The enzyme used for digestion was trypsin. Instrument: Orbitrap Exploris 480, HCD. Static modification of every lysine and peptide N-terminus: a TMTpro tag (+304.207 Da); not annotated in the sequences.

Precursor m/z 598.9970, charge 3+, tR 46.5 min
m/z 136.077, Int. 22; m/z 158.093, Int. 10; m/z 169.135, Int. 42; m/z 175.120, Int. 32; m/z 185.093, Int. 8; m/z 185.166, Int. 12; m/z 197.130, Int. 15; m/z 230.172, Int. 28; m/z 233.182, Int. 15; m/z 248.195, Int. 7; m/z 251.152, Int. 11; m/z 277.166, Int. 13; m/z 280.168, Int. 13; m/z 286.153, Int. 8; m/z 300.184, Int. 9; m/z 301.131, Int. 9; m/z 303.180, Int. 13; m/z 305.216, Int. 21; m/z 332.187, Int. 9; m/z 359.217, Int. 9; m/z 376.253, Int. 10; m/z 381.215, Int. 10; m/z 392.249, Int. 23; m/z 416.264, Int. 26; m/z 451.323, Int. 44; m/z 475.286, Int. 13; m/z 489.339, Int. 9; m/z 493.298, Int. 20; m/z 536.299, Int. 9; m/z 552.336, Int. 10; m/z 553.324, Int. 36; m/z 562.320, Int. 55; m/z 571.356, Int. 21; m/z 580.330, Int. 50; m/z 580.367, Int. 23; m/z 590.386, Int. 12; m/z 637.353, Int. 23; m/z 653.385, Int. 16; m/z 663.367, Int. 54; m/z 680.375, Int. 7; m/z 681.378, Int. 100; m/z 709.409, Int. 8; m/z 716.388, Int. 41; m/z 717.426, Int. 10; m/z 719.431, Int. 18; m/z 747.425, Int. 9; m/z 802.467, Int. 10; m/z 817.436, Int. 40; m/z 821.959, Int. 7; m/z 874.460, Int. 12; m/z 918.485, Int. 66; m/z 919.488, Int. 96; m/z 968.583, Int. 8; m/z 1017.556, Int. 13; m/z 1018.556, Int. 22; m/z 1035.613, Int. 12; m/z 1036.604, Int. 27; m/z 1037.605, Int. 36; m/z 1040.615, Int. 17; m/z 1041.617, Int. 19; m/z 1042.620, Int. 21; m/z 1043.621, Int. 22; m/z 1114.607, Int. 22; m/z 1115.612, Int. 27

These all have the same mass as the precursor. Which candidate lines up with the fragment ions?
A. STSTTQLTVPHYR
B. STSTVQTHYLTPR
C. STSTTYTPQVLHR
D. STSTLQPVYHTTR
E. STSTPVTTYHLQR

Candidate E: STSTPVTTYHLQR. The counts of b and y ions that match are 6 for A, 6 for B, 6 for C, 6 for D and 14 for E.

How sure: very high, 99%
Identified fragments:
mz,ion
136.077,immonium Y
158.093,y1-NH3
169.135,PV-CO internal
175.120,y1
197.130,PV internal
251.152,HL internal
277.166,y4++
286.153,y2-NH3
301.131,YH internal
303.180,y2
305.216,whole tag
392.249,b1
416.264,y3
475.286,b2-H2O
493.298,b2
536.299,y4-NH3
552.336,a3
553.324,y4
562.320,b3-H2O
580.330,b3
653.385,a4
663.367,b4-H2O
681.378,b4
716.388,y5
817.436,y6
918.485,y7
1017.556,y8
1114.607,y9
1115.612,y9 13C